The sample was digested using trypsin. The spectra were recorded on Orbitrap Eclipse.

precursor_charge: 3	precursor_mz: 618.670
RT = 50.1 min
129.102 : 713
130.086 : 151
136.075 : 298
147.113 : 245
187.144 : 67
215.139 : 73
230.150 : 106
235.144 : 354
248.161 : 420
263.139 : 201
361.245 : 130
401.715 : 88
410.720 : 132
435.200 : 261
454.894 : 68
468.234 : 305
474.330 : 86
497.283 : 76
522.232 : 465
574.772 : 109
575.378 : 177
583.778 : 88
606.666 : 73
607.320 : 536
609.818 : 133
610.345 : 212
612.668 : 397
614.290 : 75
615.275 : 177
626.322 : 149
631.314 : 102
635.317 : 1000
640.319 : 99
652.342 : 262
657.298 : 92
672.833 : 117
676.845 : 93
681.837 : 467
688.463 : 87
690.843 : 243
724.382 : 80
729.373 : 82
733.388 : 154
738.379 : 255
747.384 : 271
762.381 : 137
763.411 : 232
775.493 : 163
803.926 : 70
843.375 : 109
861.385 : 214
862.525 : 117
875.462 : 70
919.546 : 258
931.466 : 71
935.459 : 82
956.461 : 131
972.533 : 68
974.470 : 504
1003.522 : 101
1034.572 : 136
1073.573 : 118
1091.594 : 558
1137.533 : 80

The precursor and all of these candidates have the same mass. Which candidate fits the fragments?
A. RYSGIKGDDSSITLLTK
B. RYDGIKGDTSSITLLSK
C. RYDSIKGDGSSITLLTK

Candidate C: RYDSIKGDGSSITLLTK.

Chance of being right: 99%
Fragment assignments:
129.102 y1-H2O
130.086 y1-NH3
136.075 immonium Y
147.113 y1
187.144 int(IT-CO)
215.139 int(IT)
230.150 y2-H2O
248.161 y2
361.245 y3
401.715 b7-H2O++
410.720 b7++
435.200 b3
468.234 b8++
474.330 y4
522.232 b4
574.772 b11-H2O++
575.378 y5
583.778 b11++
607.320 a5
610.345 y12++
612.668 p-H2O+++
631.314 b12-H2O++
635.317 b5
640.319 b12++
681.837 b13-H2O++
688.463 y6
690.843 b13++
738.379 b14-H2O++
747.384 b14++
763.411 b6
775.493 y7
803.926 b15++
862.525 y8
919.546 y9
935.459 b8
974.470 b9-H2O
1034.572 y10
1091.594 y11